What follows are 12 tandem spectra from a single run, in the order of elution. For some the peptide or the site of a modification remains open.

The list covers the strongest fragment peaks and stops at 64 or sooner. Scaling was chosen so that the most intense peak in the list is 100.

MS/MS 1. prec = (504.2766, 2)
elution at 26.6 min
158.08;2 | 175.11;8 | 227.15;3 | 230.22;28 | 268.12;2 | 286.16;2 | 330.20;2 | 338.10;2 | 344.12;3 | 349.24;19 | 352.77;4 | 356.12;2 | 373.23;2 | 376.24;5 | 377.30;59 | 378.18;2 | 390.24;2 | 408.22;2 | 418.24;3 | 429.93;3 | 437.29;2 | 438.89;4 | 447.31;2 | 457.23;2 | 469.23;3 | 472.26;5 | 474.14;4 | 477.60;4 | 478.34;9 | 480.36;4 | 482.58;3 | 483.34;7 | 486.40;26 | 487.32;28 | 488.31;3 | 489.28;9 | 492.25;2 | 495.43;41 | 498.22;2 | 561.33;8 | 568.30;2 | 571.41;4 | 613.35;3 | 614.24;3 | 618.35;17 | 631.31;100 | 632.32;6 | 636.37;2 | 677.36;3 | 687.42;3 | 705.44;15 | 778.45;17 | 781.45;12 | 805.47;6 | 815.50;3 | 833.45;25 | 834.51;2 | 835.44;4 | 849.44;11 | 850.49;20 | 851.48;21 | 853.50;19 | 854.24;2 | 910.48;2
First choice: (+229.16)-FPSGSQR
Conf.: 99%
PTMs: a TMT 6/10/11-plex tag on the N-terminus | Calculated mass: 1006.5399 Da | Intensity explained: 53% | Backbone bonds with an ion: 5 of 6 | Protein match: Splicing regulator SDE2 (SDE2, Q6IQ49) | Precursor neutral mass: 1006.539 Da
Fragment matches: y1-NH3 (158.08), y1 (175.11), y2-NH3 (286.16), a1 (349.24), b1 (377.30), b1 iso1 (378.18), y3 (390.24), y4 (447.31), precursor-H2O 2+ (495.43), b3 (561.33), y6-H2O (613.35), b4 (618.35), y6 (631.31), y6 iso1 (632.32), a5 (677.36), b5-H2O (687.42), b5 (705.44), a6 (805.47), b6-H2O (815.50), b6 (833.45), b6 iso1 (834.51)

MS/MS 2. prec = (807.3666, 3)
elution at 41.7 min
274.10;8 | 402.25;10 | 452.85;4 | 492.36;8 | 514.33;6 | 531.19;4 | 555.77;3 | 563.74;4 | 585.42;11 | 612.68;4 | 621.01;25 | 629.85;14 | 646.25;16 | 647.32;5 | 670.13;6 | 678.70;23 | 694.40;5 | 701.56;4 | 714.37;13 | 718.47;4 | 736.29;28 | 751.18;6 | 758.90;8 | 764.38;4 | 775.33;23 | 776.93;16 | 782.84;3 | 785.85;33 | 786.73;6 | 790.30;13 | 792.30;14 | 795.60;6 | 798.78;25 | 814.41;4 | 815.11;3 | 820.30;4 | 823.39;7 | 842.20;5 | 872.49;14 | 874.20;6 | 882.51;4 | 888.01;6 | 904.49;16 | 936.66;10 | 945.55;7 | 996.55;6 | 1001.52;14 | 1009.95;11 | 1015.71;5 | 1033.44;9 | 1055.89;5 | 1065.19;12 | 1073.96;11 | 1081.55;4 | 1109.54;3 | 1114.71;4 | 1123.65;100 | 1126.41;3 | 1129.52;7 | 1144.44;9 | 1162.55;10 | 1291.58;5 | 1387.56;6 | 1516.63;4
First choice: (+229.16)-NGLAEGTEQEEEEEDEQVR
Conf.: 99%
PTMs: a TMT 6/10/11-plex tag on the N-terminus | Calculated mass: 2419.0826 Da | Intensity explained: 60% | Backbone bonds with an ion: 15 of 18 | Protein match: N-alpha-acetyltransferase 30 (NAA30, Q147X3) | Precursor neutral mass: 2419.078 Da
Fragment matches: y2 (274.10), y3 (402.25), y7 2+ (452.85), b3 (514.33), y4 (531.19), b4 (585.42), b10-H2O 2+ (621.01), b10 2+ (629.85), y5 or y10 2+ (646.25), b11 2+ (694.40), b5 (714.37), b12 2+ (758.90), y6 (775.33), b13-H2O 2+ (814.41), b13 2+ (823.39), b7 (872.49), b14 2+ (888.01), y7 (904.49), b15-H2O 2+ (936.66), b8 (1001.52), b16 2+ (1009.95), y8 (1033.44), b17-H2O 2+ (1065.19), b17 2+ (1073.96), b18 2+ (1123.65), b9 (1129.52), y9-H2O (1144.44), y9 (1162.55), y10 (1291.58), b11 (1387.56), b12 (1516.63)

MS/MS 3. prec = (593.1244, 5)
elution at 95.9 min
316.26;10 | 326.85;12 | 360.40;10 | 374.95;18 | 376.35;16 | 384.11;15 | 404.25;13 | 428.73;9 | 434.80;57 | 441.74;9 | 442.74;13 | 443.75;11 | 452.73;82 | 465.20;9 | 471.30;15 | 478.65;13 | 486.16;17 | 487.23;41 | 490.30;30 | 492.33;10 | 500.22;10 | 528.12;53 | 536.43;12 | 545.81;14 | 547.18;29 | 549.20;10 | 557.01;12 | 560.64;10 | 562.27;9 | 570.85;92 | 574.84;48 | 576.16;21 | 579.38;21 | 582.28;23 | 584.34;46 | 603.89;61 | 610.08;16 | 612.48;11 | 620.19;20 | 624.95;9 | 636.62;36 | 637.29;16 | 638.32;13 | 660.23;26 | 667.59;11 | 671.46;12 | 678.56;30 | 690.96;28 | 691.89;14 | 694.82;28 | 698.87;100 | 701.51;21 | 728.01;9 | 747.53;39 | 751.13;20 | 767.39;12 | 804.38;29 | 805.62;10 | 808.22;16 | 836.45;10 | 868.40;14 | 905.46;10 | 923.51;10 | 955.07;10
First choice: (+229.16)-DK(+229.16)VTC(+57.02)VGHIIGAVVADTPEHTQR
Conf.: 98%
PTMs: a TMT 6/10/11-plex tag on the N-terminus, a TMT 6/10/11-plex tag on K2 and carbamidomethylation on C5 | Calculated mass: 2960.5908 Da | Intensity explained: 32% | Backbone bonds with an ion: 9 of 22 | Protein match: Xanthine dehydrogenase/oxidase (XDH, P47989) | Precursor neutral mass: 2960.586 Da
Fragment matches: y3 (404.25), y7 2+ (434.80), b12 3+ (570.85), b13 3+ (603.89), b7 2+ (610.08), b8 2+ (678.56), y13 2+ (690.96), b16 3+ (698.87), y14 2+ (747.53), y6 (767.39), y7 (868.40)

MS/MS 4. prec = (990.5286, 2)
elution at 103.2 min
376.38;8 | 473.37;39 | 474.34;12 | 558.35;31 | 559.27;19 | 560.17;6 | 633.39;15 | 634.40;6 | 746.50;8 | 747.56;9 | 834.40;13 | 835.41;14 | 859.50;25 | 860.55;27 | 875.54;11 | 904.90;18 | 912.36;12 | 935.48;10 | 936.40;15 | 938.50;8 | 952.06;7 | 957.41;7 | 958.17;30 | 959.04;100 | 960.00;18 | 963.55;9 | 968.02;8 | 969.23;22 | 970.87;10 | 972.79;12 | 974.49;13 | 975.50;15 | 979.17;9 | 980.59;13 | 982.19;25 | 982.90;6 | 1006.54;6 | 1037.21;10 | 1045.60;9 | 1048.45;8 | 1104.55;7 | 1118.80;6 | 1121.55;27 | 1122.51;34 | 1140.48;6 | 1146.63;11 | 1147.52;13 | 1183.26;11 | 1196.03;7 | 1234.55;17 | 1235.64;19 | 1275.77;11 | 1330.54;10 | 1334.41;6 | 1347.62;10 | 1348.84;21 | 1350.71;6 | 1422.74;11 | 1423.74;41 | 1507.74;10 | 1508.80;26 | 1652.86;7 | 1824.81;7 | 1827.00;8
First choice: (+229.16)-VNDFETADILC(+57.02)PK(+229.16)
Conf.: 99%
PTMs: a TMT 6/10/11-plex tag on the N-terminus, carbamidomethylation on C11 and a TMT 6/10/11-plex tag on K13 | Calculated mass: 1979.0440 Da | Intensity explained: 32% | Backbone bonds with an ion: 10 of 12 | Protein match: Kinetochore protein Nuf2 (NUF2, Q9BZD4) | Precursor neutral mass: 1979.043 Da
Fragment matches: y1 (376.38), y2 (473.37), y2 iso1 (474.34), b3 (558.35), y3 (633.39), y3 iso1 (634.40), y4 (746.50), b5 (834.40), y5 (859.50), b6 (935.48), y6-NH3 (957.41), y6 (974.49), b7 (1006.54), y7 (1045.60), b8-NH3 (1104.55), b8 (1121.55), y8 (1146.63), b9 (1234.55), y9 (1275.77), b10 (1347.62), y10 (1422.74), b11 (1507.74)

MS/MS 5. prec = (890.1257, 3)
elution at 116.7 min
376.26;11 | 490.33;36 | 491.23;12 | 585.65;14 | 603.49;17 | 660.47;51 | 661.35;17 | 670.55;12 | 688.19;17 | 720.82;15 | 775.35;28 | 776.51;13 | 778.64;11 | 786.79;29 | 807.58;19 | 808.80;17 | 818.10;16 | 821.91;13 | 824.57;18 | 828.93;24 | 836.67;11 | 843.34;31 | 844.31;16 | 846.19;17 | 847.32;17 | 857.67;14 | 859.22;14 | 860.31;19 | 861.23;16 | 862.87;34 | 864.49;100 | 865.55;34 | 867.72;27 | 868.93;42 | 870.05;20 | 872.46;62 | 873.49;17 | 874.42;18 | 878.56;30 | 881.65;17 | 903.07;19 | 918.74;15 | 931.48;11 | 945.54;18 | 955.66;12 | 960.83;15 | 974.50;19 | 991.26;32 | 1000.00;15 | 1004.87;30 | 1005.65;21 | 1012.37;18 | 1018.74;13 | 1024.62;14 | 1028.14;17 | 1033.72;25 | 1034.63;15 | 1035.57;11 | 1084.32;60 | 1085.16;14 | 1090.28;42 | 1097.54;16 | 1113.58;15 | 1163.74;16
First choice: (+229.16)-GIGM(+15.99)GNIGPAGM(+15.99)GMEGIGFGINK(+229.16)
Conf.: 60%
Also possible: (+229.16)-GIGM(+15.99)GNIGPAGMGM(+15.99)EGIGFGINK(+229.16) (25%); (+229.16)-GIGMGNIGPAGM(+15.99)GM(+15.99)EGIGFGINK(+229.16) (15%)
The doubt is over which residue is modified.
Protein match: Heterogeneous nuclear ribonucleoprotein M (HNRNPM, P52272) | Precursor neutral mass: 2667.355 Da
Fragment matches (best match): y1 (376.26), y2 (490.33), y2 iso1 (491.23), y3 (603.49), y4 (660.47), b6 (775.35), b6 iso1 (776.51), y13 2+ (778.64), y5 (807.58), b15 2+ (818.10), y15 2+ (862.87), y6 (864.49), y6 iso1 (865.55), b17 2+ (903.07), b18 2+ (931.48), b8 (945.54), y18 2+ or b19 2+ (1004.87), b20 2+ (1033.72), y8 (1034.63), y8 iso1 (1035.57), b21 2+ (1090.28), b10 (1113.58), y9 (1163.74)

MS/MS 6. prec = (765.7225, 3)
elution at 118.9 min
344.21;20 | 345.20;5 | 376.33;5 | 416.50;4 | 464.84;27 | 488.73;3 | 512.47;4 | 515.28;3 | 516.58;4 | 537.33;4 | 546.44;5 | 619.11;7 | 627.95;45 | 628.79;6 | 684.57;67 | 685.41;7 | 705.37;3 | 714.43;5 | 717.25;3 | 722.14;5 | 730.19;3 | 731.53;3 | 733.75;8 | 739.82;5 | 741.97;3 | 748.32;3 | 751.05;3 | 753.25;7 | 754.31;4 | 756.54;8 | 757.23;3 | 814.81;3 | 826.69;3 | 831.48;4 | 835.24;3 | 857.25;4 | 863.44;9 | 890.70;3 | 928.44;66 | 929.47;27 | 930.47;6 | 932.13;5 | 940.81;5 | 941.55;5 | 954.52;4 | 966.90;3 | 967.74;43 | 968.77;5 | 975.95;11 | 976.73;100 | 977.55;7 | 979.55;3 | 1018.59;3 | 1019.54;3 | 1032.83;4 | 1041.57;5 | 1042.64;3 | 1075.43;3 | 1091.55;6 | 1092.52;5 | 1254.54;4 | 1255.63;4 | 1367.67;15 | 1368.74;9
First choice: (+229.16)-TTLC(+57.02)GTLDYLPPEMIEGR
Conf.: 90%
PTMs: a TMT 6/10/11-plex tag on the N-terminus and carbamidomethylation on C4 | Calculated mass: 2294.1489 Da | Intensity explained: 54% | Backbone bonds with an ion: 7 of 17 | Protein match: Aurora kinase A (AURKA, O14965) | Precursor neutral mass: 2294.146 Da
Fragment matches: y3-NH3 or b4-H2O 2+ (344.21), y8 2+ (464.84), b9 2+ (627.95), b10 2+ (684.57), b4 (705.37), y7 (831.48), b6 (863.44), y8 (928.44), y8 iso1 (929.47), b15 2+ (967.74), y9 (1041.57), y9 iso1 (1042.64), b8 (1091.55), b9 (1254.54), b9 iso1 (1255.63), b10 (1367.67), b10 iso1 (1368.74)

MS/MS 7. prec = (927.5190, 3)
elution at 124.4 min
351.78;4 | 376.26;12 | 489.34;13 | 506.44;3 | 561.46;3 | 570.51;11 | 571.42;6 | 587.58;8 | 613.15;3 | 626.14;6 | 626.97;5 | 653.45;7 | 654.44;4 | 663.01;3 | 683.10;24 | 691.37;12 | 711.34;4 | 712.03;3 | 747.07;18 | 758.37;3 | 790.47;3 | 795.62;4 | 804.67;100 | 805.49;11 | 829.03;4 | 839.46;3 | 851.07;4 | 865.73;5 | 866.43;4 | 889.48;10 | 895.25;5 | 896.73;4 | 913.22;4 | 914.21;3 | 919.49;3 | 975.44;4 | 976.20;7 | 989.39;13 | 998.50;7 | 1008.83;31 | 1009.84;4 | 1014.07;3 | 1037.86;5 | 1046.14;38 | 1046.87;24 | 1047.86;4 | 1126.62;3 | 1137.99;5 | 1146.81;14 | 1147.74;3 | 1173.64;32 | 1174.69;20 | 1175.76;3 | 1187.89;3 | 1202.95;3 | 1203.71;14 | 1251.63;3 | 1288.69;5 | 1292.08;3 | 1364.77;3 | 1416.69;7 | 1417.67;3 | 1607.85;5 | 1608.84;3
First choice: (+229.16)-K(+229.16)DWYSILGADPSANISDLK(+229.16)
Conf.: 99%
PTMs: a TMT 6/10/11-plex tag on the N-terminus, a TMT 6/10/11-plex tag on K1 and a TMT 6/10/11-plex tag on K19 | Calculated mass: 2779.5365 Da | Intensity explained: 51% | Backbone bonds with an ion: 8 of 18 | Protein match: DnaJ homolog subfamily C member 24 (DNAJC24, Q6P3W2) | Precursor neutral mass: 2779.535 Da
Fragment matches: b2 2+ (351.78), y1 (376.26), y2 (489.34), y9 2+ (587.58), b7 2+ (683.10), y4 (691.37), b9 2+ (747.07), b10 2+ (804.67), b14 2+ or y7 (989.39), b17 2+ (1146.81), y9 (1173.64), y9 iso1 (1174.69), b6 (1251.63), y10 (1288.69), b7 (1364.77), y12 (1416.69), y12 iso1 (1417.67), b10 (1607.85), b10 iso1 (1608.84)

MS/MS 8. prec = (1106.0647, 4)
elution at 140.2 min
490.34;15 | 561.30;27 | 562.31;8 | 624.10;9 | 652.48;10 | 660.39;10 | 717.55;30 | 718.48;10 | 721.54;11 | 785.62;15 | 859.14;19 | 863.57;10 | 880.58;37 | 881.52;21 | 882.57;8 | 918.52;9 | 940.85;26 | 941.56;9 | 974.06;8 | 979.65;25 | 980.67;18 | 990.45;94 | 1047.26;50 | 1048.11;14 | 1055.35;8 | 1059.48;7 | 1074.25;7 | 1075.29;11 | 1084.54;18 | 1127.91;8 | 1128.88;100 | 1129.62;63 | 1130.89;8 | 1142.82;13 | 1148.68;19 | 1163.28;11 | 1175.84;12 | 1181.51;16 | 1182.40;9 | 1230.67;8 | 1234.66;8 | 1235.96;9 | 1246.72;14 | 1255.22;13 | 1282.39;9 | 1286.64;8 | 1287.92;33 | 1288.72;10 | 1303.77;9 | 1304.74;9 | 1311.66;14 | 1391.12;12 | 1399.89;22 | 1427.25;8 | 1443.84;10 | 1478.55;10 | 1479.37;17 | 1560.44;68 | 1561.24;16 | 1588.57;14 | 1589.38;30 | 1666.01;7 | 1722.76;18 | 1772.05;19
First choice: (+229.16)-YMGSHIPESPLQFYVNYPNSGSVSAYGPGLVYGVANK(+229.16)
Conf.: 90%
PTMs: a TMT 6/10/11-plex tag on the N-terminus and a TMT 6/10/11-plex tag on K37 | Calculated mass: 4420.2244 Da | Intensity explained: 51% | Backbone bonds with an ion: 17 of 36 | Protein match: Filamin-B (FLNB, O75369) | Precursor neutral mass: 4420.230 Da
Fragment matches: y2 (490.34), y3 (561.30), y3 iso1 (562.31), y10 2+ (624.10), y11 2+ (652.48), y4 (660.39), y5 (717.55), y5 iso1 (718.48), b11 2+ (721.54), b12 2+ (785.62), b13 2+ (859.14), y6-NH3 (863.57), y6 (880.58), y6 iso1 (881.52), b6 (918.52), b14 2+ (940.85), y7 (979.65), y7 iso1 (980.67), b15 2+ (990.45), b16 2+ (1047.26), b17 2+ (1128.88), y10 (1246.72), y11 (1303.77), y11 iso1 (1304.74), b25 2+ (1478.55), b27 2+ (1588.57)

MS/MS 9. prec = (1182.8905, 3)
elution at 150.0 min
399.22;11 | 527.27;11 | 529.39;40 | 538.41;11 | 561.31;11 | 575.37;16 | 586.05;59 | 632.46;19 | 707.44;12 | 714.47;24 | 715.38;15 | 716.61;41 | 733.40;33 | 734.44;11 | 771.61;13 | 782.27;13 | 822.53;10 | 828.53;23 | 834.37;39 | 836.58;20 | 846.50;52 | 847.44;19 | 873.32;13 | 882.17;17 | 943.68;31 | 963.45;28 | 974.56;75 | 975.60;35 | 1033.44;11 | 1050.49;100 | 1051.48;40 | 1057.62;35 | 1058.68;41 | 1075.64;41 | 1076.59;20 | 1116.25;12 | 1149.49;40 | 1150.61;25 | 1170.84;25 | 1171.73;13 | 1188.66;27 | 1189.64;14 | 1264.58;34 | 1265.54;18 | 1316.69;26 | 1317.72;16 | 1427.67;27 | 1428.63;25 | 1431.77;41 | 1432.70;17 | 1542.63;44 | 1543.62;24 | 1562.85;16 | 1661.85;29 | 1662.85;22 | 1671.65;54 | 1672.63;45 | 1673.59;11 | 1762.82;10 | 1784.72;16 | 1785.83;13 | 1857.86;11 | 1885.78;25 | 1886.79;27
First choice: (+229.16)-TTEATLQTIQDMVTIEDYDVSEC(+57.02)FQHSR
Conf.: 99%
PTMs: a TMT 6/10/11-plex tag on the N-terminus and carbamidomethylation on C23 | Calculated mass: 3545.6493 Da | Intensity explained: 86% | Backbone bonds with an ion: 22 of 27 | Protein match: SLIT-ROBO Rho GTPase-activating protein 1 (SRGAP1, Q7Z6B7) | Precursor neutral mass: 3545.650 Da
Fragment matches: y3 (399.22), y4 (527.27), b8 2+ (538.41), b3 (561.31), y9 2+ (575.37), b4 (632.46), y11 2+ (714.47), b11 2+ (716.61), b5 (733.40), b5 iso1 (734.44), b6-H2O (828.53), y6 (834.37), y13 2+ (836.58), b6 (846.50), b6 iso1 (847.44), b14 2+ (882.17), y15 2+ (943.68), y7 (963.45), b7 (974.56), b7 iso1 (975.60), y8-NH3 (1033.44), y8 (1050.49), y8 iso1 (1051.48), b8-H2O (1057.62), y17 2+ (1058.68), b8 (1075.64), b8 iso1 (1076.59), y18 2+ (1116.25), y9 (1149.49), y9 iso1 (1150.61), b9 (1188.66), b9 iso1 (1189.64), y10 (1264.58), y10 iso1 (1265.54), b10 (1316.69), b10 iso1 (1317.72), y11 (1427.67), y11 iso1 (1428.63), b11 (1431.77), b11 iso1 (1432.70), y12 (1542.63), y12 iso1 (1543.62), b12 (1562.85), b13 (1661.85), b13 iso1 (1662.85), y13 (1671.65), y13 iso1 (1672.63), b14 (1762.82), y14 (1784.72), y14 iso1 (1785.83), y15 (1885.78), y15 iso1 (1886.79)

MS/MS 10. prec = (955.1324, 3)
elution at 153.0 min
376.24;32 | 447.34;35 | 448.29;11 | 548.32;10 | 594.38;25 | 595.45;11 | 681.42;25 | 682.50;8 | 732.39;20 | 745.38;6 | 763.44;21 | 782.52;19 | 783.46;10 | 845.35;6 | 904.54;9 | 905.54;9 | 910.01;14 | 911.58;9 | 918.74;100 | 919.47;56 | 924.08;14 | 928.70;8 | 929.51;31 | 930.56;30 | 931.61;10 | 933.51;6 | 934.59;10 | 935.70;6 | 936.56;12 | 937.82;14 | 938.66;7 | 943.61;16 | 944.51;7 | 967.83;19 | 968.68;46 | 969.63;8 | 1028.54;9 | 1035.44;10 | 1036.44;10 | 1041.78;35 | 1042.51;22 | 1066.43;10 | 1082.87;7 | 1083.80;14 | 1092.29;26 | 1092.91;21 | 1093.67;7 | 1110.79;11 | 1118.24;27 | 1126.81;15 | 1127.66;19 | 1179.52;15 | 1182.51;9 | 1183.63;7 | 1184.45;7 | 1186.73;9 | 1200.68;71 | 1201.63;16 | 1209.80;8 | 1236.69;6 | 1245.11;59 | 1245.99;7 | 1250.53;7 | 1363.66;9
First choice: (+229.16)-LDC(+57.02)QSAMFNDYNFVFTSFAK(+229.16)
Conf.: 90%
PTMs: a TMT 6/10/11-plex tag on the N-terminus, carbamidomethylation on C3 and a TMT 6/10/11-plex tag on K20 | Calculated mass: 2862.3763 Da | Intensity explained: 39% | Backbone bonds with an ion: 11 of 19 | Protein match: S-adenosylmethionine decarboxylase proenzyme (AMD1, P17707) | Precursor neutral mass: 2862.375 Da
Fragment matches: y1 (376.24), y2 (447.34), y2 iso1 (448.29), y3 (594.38), y3 iso1 (595.45), y4 (681.42), y4 iso1 (682.50), y5 (782.52), y5 iso1 (783.46), b12 2+ (845.35), b6 (904.54), y6-H2O (911.58), b13 2+ (918.74), y6 (929.51), b14 2+ (967.83), y7 (1028.54), b7 (1035.44), b15 2+ (1041.78), b16 2+ (1092.29), b8 (1182.51), b8 iso1 (1183.63)

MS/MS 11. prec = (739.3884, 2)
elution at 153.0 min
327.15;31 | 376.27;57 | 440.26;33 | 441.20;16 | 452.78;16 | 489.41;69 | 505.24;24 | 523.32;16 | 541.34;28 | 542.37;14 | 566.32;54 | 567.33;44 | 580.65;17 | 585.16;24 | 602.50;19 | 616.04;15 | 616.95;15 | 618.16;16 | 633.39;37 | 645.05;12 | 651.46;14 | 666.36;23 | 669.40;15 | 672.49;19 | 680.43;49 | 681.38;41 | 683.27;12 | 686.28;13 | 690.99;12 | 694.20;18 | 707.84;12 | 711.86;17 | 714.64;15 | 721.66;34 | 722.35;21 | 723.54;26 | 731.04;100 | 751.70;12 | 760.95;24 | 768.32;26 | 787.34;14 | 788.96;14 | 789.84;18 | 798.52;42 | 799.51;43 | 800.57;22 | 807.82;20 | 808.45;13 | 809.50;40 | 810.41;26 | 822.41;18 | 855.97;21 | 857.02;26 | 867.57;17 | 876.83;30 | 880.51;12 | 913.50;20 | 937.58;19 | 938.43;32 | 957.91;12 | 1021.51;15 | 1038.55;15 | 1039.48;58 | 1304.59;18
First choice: (+229.16)-RGPEEDRFSR
Conf.: 90%
PTMs: a TMT 6/10/11-plex tag on the N-terminus | Calculated mass: 1476.7636 Da | Intensity explained: 16% | Backbone bonds with an ion: 4 of 9 | Protein match: Eukaryotic translation initiation factor 3 subunit A (EIF3A, Q14152) | Precursor neutral mass: 1476.762 Da
Fragment matches: b3-NH3 (523.32), b4-H2O (651.46), b4 (669.40), y5 (680.43), b5 (798.52), y6 (809.50), y6 iso1 (810.41), b6 (913.50), y7 (938.43)

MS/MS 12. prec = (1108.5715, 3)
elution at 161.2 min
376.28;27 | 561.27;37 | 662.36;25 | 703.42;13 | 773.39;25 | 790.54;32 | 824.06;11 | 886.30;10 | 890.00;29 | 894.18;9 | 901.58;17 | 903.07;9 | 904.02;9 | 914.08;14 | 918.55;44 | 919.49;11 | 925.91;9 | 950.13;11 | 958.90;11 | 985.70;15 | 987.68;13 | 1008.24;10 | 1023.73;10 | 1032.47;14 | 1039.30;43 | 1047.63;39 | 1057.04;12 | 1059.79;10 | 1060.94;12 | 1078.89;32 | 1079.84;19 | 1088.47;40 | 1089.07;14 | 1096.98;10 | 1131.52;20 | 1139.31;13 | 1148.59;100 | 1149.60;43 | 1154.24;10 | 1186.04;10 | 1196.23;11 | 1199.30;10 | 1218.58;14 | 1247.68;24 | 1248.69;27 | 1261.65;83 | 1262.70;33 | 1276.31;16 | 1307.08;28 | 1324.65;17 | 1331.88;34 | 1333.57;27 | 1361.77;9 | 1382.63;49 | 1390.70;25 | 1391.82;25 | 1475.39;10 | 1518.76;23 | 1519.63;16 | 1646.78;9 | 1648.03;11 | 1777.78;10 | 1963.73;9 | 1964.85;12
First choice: (+42.01)-ATIEEIAHQIIEQQMGEIVTEQQTGQK(+229.16)
Conf.: 99%
PTMs: acetylation on the N-terminus and a TMT 6/10/11-plex tag on K27 | Calculated mass: 3322.6918 Da | Intensity explained: 60% | Backbone bonds with an ion: 12 of 26 | Protein match: Nuclear receptor subfamily 2 group C member 1 (NR2C1, P13056) | Precursor neutral mass: 3322.693 Da
Fragment matches: y1 (376.28), y3 (561.27), y4 (662.36), y5-NH3 (773.39), y5 (790.54), b14 2+ (824.06), y6-NH3 (901.58), y6 (918.55), y6 iso1 (919.49), y16 2+ (1032.47), b18 2+ (1039.30), y7 (1047.63), y17 2+ or b19 2+ (1088.47), b10-NH3 or y8-NH3 (1131.52), b20 2+ (1139.31), y8 or b10 (1148.59), y9 (1247.68), b11 (1261.65), b11 iso1 (1262.70), b23 2+ (1331.88), b24 2+ (1382.63), b12 (1390.70), b12 iso1 (1391.82), b13 (1518.76), b13 iso1 (1519.63), b14 (1646.78), b15 (1777.78)

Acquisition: The sample material stems from Homo sapiens. Enzyme used for proteolysis: trypsin. Note that the data were acquired on Orbitrap Fusion Lumos with CID fragmentation. Fragments were measured at unit resolution, so match them within 0.5 m/z.